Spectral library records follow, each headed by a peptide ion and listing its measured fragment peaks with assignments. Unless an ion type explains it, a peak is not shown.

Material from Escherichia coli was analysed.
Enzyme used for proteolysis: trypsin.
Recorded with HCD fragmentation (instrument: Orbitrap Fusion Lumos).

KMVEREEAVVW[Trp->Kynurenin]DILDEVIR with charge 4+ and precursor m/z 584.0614
175.120 (rel. 9) = y1
199.181 (rel. 4) = int IL-CO
201.087 (rel. 2) = int EA
201.124 (rel. 7) = int VE-CO
227.176 (rel. 3) = int IL
229.119 (rel. 7) = int VE
245.077 (rel. 5) = int DE
288.204 (rel. 10) = y2
306.110 (rel. 3) = int W[Trp->Kynurenin]D
372.718 (rel. 20) = y6^2
387.273 (rel. 16) = y3
429.259 (rel. 7) = y7^2
492.913 (rel. 2) = b12^3
516.316 (rel. 25) = y4
536.779 (rel. 30) = b9^2
568.302 (rel. 10) = b14^3
579.557 (rel. 3) = parent-H2O^4
579.810 (rel. 5) = parent-NH3^4
586.313 (rel. 28) = b10^2
606.645 (rel. 4) = b15^3
613.332 (rel. 2) = y5-H2O
631.344 (rel. 100) = y5
681.350 (rel. 6) = b11^2
726.419 (rel. 3) = y6-H2O
729.859 (rel. 15) = b12-H2O^2
738.865 (rel. 100) = b12^2
744.429 (rel. 76) = y6
786.403 (rel. 11) = b13-H2O^2
795.407 (rel. 39) = b13^2
851.949 (rel. 5) = b14^2
857.512 (rel. 8) = y7
972.539 (rel. 10) = y8
973.483 (rel. 3) = b8
1072.548 (rel. 8) = b9
1171.617 (rel. 4) = b10
1476.723 (rel. 3) = b12
Confidence: highly likely